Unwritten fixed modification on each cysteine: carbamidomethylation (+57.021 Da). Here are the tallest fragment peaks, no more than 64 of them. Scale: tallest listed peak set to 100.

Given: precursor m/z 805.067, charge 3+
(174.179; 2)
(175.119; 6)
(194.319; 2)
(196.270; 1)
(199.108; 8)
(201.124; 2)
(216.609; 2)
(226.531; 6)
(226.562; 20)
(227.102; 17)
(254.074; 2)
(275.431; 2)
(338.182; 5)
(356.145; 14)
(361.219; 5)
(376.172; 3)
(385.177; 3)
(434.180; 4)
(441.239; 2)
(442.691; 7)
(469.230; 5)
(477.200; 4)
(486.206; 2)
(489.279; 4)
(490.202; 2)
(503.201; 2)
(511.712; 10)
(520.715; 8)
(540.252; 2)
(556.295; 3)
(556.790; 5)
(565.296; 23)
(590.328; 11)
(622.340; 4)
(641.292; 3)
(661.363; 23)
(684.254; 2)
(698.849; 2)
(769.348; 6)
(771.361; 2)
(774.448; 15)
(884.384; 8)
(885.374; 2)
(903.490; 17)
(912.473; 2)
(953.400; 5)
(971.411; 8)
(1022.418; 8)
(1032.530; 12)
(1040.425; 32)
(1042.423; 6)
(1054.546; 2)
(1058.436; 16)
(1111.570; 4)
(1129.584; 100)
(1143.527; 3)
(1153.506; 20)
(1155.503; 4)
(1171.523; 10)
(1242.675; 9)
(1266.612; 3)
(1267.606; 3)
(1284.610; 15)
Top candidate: TVHSDTQDSSILPEELATQSVR
How sure: confident, 99%
Mods: none | Molecular formula: C100H165N29O40 | Calculated monoisotopic mass: 2412.1769 Da | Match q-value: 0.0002 | Protein: Septin-type G domain-containing protein (FOMPIDRAFT_1021904, S8EGC6) | Residues: 290-311 | Measured neutral mass: 2412.179 Da
Explained peaks: 175.119 y1; 199.108 int. PE-28; 201.124 b2; 227.102 int. PE; 338.182 b3; 356.145 int. PEE; 361.219 y3; 376.172 b7-18^2; 385.177 b7^2; 434.180 b8-17^2; 442.691 b8^2; 469.230 int. LPEE; 477.200 b9-18^2; 486.206 b9^2; 489.279 y4; 520.715 b10-18^2; 556.295 y10-18^2; 556.790 y10-17^2; 565.296 y10^2; 590.328 y5; 641.292 b6; 661.363 y6; 769.348 b7; 774.448 y7; 884.384 b8; 903.490 y8; 953.400 b9-18; 971.411 b9; 1032.530 y9; 1040.425 b10-18; 1058.436 b10; 1111.570 y10-18; 1129.584 y10; 1143.527 a11; 1153.506 b11-18; 1171.523 b11; 1242.675 y11; 1266.612 b12-18; 1267.606 b12-18 M+1; 1284.610 b12

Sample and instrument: The sample was obtained from Fomitopsis pinicola. enzyme=trypsin. The measurements were made on Orbitrap Exploris 480.